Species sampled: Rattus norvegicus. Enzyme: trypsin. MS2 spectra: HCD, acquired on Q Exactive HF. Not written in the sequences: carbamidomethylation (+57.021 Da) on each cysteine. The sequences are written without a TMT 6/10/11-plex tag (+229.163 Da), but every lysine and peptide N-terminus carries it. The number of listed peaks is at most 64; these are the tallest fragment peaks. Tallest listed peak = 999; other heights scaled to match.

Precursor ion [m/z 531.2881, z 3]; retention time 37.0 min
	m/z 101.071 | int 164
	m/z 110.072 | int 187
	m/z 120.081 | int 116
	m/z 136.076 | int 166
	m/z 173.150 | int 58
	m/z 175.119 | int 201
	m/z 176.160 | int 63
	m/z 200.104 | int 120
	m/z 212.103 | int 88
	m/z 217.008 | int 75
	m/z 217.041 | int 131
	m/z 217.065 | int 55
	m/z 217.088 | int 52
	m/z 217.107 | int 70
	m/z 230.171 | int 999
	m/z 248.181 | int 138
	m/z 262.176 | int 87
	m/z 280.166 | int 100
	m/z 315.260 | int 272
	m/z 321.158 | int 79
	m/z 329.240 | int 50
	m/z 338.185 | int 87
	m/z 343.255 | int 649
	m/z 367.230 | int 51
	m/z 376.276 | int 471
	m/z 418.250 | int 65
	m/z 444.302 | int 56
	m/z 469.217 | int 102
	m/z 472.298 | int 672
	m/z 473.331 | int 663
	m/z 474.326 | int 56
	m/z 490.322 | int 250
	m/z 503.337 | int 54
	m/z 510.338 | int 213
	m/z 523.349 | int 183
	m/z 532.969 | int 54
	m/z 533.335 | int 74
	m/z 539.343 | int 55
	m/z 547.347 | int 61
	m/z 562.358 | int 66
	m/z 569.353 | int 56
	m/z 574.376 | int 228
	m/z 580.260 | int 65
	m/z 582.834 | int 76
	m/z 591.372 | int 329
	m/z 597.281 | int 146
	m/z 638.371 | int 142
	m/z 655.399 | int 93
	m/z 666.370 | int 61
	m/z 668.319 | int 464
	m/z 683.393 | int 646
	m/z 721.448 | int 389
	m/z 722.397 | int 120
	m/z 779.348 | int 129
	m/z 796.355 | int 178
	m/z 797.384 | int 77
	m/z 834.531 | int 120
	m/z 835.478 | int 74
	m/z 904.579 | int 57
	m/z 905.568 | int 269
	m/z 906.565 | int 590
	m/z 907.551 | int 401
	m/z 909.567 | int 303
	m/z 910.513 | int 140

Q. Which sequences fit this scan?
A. LEPNLQAQMYR
Confidence: firm

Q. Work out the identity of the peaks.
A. 175.119 y1 | 338.185 y2 | 597.281 y4 | 668.319 y5 | 343.255 b1 | 472.298 b2 | 569.353 b3 | 683.393 b4 | 321.158 y2-NH3 | 580.260 y4-NH3 | 779.348 y6-NH3 | 666.370 b4-NH3 | 315.260 a1 | 444.302 a2 | 655.399 a4 | 101.071 Q immonium | 136.076 Y immonium | 230.171 intact tag